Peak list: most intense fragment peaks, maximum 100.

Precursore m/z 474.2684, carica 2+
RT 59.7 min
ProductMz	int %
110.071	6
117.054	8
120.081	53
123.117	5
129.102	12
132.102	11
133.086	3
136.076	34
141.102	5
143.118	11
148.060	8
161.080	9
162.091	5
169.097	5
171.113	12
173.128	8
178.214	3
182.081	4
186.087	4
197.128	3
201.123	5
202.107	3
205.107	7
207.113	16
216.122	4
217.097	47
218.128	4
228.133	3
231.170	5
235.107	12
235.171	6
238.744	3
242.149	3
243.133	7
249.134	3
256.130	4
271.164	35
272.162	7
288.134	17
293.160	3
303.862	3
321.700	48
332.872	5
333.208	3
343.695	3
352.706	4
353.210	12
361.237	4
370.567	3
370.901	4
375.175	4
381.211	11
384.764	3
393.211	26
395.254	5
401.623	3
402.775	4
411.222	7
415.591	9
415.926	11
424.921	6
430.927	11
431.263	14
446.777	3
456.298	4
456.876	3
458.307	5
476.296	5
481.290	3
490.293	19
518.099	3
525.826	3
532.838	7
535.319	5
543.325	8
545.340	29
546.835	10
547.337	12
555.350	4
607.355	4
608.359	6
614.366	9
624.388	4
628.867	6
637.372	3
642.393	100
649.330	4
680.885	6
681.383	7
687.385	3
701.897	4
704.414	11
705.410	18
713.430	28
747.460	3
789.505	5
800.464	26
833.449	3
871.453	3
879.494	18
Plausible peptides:
- FSAPSALRV (prob. 99%)
PTMs: none; Explained intensity: 39%; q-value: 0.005; Protein's organism: Homo sapiens; Residues whose order the peaks leave open: A6-V9
Ion assignments: Imm-F (120.081); a2 (207.113); b2-H2O (217.097); b2 (235.107); int SAP (256.130); int SAL (272.162); b3-H2O (288.134); y6²⁺ (321.700); y4 (458.307); y5 (545.340); y6-H2O (624.388); y6 (642.393); y7 (713.430); y8 (800.464)

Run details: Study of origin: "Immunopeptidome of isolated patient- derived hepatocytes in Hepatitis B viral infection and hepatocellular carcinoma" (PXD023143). The material is from Homo sapiens. Sample details: extract: HLA-I bound peptides (immunoprecipitation). Enzyme: none (no digestion step). Instrument = Orbitrap Fusion Lumos; fragmentation = HCD.